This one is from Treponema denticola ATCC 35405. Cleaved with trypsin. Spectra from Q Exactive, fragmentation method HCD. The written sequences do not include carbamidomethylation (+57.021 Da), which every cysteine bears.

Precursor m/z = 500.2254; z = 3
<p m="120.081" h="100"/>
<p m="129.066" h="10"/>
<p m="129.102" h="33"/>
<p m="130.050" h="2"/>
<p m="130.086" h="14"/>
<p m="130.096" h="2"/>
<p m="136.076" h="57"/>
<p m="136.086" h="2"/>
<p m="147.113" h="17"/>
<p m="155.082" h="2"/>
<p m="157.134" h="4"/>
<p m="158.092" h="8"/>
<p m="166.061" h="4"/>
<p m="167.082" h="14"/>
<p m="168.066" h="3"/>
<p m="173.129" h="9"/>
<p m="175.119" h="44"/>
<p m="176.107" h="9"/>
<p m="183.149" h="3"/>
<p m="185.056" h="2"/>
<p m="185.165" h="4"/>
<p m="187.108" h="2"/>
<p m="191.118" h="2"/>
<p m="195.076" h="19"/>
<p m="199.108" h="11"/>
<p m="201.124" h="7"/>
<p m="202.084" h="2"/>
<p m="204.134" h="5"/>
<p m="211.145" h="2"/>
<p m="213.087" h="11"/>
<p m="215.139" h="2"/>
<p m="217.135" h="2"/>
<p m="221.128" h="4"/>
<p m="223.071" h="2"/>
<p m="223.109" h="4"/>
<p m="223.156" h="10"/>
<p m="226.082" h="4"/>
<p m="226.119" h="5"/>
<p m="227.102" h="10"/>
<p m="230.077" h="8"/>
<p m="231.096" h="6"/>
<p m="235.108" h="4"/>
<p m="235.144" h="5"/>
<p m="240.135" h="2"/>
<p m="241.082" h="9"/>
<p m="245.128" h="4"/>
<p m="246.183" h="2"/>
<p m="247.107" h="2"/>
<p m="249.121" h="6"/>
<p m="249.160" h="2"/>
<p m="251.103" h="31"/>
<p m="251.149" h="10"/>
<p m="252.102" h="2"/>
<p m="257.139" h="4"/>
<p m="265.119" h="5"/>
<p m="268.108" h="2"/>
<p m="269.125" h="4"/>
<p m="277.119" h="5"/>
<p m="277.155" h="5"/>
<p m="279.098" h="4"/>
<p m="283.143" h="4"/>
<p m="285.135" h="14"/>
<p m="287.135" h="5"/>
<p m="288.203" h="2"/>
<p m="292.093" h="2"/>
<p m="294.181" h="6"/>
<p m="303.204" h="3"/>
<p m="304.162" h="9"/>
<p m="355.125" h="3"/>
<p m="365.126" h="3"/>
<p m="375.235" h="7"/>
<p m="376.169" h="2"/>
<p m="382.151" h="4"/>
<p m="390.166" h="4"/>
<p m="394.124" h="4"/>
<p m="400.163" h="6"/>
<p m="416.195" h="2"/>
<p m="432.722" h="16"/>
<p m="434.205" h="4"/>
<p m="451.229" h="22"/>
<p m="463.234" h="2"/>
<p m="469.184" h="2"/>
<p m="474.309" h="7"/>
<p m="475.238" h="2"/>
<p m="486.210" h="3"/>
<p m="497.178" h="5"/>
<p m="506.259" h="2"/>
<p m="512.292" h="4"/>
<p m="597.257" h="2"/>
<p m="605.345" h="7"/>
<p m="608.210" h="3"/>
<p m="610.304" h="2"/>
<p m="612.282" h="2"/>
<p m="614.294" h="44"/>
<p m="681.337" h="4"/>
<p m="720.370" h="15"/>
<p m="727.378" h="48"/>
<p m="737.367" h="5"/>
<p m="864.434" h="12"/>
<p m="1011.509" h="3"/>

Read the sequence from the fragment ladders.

The precursor, m/z 500.2254 with charge state 3+, has neutral mass 1497.654 Da.

y series (read from the C-terminus; start 19.018, water plus a proton):
y1 175.119: +156.101 = R
y2 304.162: +129.043 = E
y3 451.229: +147.067 = F
y4 614.294: +163.065 = Y
y5 727.378: +113.084 = L/I
y6 864.434: +137.056 = H
y7 1011.509: +147.075 = F
From the end of the y ladder to the whole peptide (MH+): 487.15 = a stretch of undetermined residues

That gives [487.15]FHLYFER; these steps do not settle the rest. L is written for L/I.

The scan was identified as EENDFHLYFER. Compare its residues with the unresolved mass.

EEND accounts for the 487.15 gap (calc. 487.155).
The peptide's calculated mass is 1497.652 Da.

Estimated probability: 99%
Peak labels:
| m/z | ion |
|---|---|
| 120.081 | imm. F |
| 136.076 | imm. Y |
| 158.092 | y1-NH3 |
| 175.119 | y1 |
| 202.084 | internal ND-CO |
| 223.156 | internal HL-CO |
| 226.119 | y3++ |
| 230.077 | internal ND |
| 231.096 | a2 |
| 241.082 | b2-H2O |
| 249.160 | internal LY-CO |
| 251.149 | internal HL |
| 257.139 | internal FH-CO |
| 277.119 | internal FE |
| 277.155 | internal LY |
| 285.135 | internal FH |
| 287.135 | y2-NH3 |
| 304.162 | y2 |
| 355.125 | b3-H2O |
| 400.163 | internal DFH |
| 432.722 | y6++ |
| 434.205 | y3-NH3 |
| 451.229 | y3 |
| 506.259 | y7++ |
| 612.282 | y9-NH3++ |
| 614.294 | y4 |
| 727.378 | y5 |
| 864.434 | y6 |
| 1011.509 | y7 |